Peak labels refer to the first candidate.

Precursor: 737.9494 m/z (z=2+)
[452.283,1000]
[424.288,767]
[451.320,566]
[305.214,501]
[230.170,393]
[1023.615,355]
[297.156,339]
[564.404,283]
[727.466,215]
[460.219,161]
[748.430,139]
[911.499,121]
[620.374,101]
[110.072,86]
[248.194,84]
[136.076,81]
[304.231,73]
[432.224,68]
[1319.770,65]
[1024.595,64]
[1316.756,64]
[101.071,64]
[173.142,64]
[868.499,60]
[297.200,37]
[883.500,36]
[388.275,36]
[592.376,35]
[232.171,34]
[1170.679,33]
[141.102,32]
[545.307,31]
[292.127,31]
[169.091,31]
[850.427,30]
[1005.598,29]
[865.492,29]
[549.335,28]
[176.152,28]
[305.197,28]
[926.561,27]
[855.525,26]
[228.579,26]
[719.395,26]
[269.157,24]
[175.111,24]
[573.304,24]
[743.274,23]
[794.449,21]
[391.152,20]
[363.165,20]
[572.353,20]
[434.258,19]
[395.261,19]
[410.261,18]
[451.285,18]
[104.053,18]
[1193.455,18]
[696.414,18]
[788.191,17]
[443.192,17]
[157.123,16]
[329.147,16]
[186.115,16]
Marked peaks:
451.320	y1 +K[TMTpro]
564.404	y2 +L
727.466	y3 +Y
855.525	y4 +Q
926.561	y5 +A
1023.615	y6 +P
452.283	b1 +[TMTpro]-F
549.335	b2 +P
620.374	b3 +A
748.430	b4 +Q
911.499	b5 +Y
424.288	a1
592.376	a3
883.500	a5
292.127	QY internal
297.156	PAQ internal
363.165	AQY internal
460.219	PAQY internal
573.304	PAQYL internal
101.071	immonium Q
136.076	immonium Y
305.214	whole tag
Proposed sequence: [TMTpro]-FPAQYLK[TMTpro], very strong
Modified residues: a TMTpro tag on the N-terminus and a TMTpro tag on K7
Chemical formula: C59[13C]14H113N11[15N]4O16
Theoretical neutral mass: 1473.8841 Da
Error: +0.1 ppm
Backbone bonds with an ion: 6 of 6
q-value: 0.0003
Order taken from the database: none

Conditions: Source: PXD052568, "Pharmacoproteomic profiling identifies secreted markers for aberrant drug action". The sample analysed here came from Homo sapiens. The sample: strain: HepaRG. The digestion used trypsin.